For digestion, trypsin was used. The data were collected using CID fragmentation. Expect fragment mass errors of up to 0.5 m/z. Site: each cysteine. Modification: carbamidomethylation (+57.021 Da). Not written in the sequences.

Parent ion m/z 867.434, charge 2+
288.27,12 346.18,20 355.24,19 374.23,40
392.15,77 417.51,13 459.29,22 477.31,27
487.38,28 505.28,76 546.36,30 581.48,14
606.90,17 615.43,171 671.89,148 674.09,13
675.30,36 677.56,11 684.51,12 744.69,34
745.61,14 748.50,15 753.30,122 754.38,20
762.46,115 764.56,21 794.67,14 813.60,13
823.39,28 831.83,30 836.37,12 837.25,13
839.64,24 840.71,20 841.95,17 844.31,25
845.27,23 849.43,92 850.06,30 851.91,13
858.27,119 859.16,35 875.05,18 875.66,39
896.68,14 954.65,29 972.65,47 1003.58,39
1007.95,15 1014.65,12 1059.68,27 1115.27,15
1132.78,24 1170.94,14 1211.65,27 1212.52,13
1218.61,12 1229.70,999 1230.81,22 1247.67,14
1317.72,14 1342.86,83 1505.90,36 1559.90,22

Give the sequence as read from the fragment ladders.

The uncharged mass of the precursor at m/z 867.434 (2+) is 1732.853 Da.

y ladder from the C-terminus, baseline water + proton = 19.018:
y 546.36: +527.34 = residues not identified by this step
y 675.30: +128.94 = E
y 762.46: +87.16 = S
y 875.66: +113.20 = L/I
y 1003.58: +127.92 = K/Q
y 1132.78: +129.20 = E
y 1229.70: +96.92 = P
y 1342.86: +113.16 = L/I
y 1505.90: +163.04 = Y
From the last y ion to the whole peptide (MH+): 227.96 = a gap consistent with D + L/I, or E + V, or M + P, or N + N

b ladder, read from the N-terminal end, beginning with a proton (1.007):
b 392.15: +391.14 = residues not identified by this step
b 505.28: +113.13 = L/I
b 972.65: +467.37 = residues not identified by this step
b 1059.68: +87.03 = S
b 1559.90: +500.22 = residues not identified by this step
Delta mass, final b ion to full peptide (MH+ minus water): 155.95 = R

Between the cleavages of b 1559.90 and y 546.36, by the precursor mass: 371.39 = residues not identified by this step

Combined: {227.96}YLPE(K/Q)LSE{371.39}R. These steps give only the mass of each gap. Leu and Ile weigh the same, so both are written L.

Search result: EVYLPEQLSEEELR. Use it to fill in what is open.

The gap of 227.96 is EV, calculated 228.111.
The gap of 371.39 is EEL, calculated 371.169.
The whole peptide comes to 1732.852 Da, against 1732.853 measured.

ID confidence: very high
Peak labels: y4 at 546.36; y5 at 675.30; y6 at 762.46; y7 at 875.66; y8 at 1003.58; y9 at 1132.78; y10 at 1229.70; y10^2 at 615.43; y11 at 1342.86; y11^2 at 671.89; y12 at 1505.90; y12^2 at 753.30; b3 at 392.15; b4 at 505.28; b8 at 972.65; b9 at 1059.68; b13 at 1559.90; y10-H2O at 1211.65; b3-H2O at 374.23; b4-H2O at 487.38; b8-H2O at 954.65; a4 at 477.31; precursor-H2O^2 at 858.27; y10-H2O 13C at 1212.52; y10 13C at 1230.81